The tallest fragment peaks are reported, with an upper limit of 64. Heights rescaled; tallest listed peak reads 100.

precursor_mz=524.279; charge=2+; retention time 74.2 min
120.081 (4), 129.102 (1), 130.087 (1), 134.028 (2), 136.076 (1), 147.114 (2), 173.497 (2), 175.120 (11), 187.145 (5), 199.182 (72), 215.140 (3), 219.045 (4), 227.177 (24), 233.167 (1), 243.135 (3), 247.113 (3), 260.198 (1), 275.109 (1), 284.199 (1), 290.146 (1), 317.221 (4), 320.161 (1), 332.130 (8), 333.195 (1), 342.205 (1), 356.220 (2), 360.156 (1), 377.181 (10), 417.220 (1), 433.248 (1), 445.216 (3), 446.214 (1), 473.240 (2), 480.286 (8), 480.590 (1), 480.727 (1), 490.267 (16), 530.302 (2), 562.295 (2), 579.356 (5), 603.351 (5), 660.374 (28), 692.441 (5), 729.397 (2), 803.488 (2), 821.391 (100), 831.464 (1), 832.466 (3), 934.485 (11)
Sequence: LLC[+58.0055]GLLSDR
Assignment confidence: secure
Calculated mass: 1046.5430 Da
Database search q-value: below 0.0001
Source protein: Macrophage migration inhibitory factor (Mif, P34884)
Residues: 79-87
Protein's organism: Mus musculus
Peak assignments: {"y1": 175.12, "y2": 290.15, "y3": 377.18, "y4": 490.27, "y5": 603.35, "y6": 660.37, "y7": 821.39, "b2": 227.18, "b4": 445.22, "y3-NH3": 360.16, "y4-NH3": 473.24, "a2": 199.18, "a4": 417.22, "C[+58.0055]G internal": 219.05, "LC[+58.0055]-CO internal": 247.11, "LC[+58.0055] internal": 275.11, "GLL internal": 284.20, "LC[+58.0055]G internal": 332.13}
Likely co-fragmented peptide: LLELVYGIK, charge 2, m/z 524.33; its peaks: y1 147.11, y2 260.20, y3 317.22, b3 356.22, y4 480.29, y5 579.36, y6 692.44

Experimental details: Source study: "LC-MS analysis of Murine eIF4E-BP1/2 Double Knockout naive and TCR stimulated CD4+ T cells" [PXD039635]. Organism(s): Mus musculus. Enzyme: trypsin. The spectra were recorded on Orbitrap Fusion.